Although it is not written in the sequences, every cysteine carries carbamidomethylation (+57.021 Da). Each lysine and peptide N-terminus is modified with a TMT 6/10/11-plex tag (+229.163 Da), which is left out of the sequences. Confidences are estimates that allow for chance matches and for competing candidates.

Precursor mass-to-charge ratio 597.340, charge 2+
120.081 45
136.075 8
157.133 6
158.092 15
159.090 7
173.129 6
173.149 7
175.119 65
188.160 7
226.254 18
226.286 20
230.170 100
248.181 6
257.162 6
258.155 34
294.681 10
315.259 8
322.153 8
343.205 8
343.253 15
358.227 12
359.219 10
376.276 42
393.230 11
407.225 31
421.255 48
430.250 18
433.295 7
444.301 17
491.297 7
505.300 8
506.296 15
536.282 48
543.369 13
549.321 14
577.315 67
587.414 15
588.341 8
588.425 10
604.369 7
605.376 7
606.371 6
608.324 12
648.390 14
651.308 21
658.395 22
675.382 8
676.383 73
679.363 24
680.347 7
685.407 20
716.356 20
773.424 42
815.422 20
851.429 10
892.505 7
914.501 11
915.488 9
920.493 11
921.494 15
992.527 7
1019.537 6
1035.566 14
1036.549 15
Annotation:
y1 +R	175.12
y3 +FV	421.26
y4 +D	536.28
y5 +N[Deamidated]	651.31
y7 +TV	851.43
b1 +L	343.25
b2 +T	444.30
b3 +V	543.37
b4 +N[Deamidated]	658.40
b5 +D	773.42
b6 +F	920.49
y1-17	158.09
y2-17	257.16
a1	315.26
immonium F	120.08
cleaved tag	230.17
Peptide call: LTVN[Deamidated]DFVR - very strong
Modified residues: deamidation on N4
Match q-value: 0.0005
Measured neutral mass: 1192.665 Da
Order not shown by the fragments: none

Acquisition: Sampled organism(s): Homo sapiens. Recorded for this sample: strain: SaOS-2; material: osteosarcoma cells; tmt mix: MST4 overexpression and empty vector control, three replicates each. The peptides come from proteins digested with trypsin. Tandem mass spectra were obtained on Orbitrap Fusion by means of HCD fragmentation.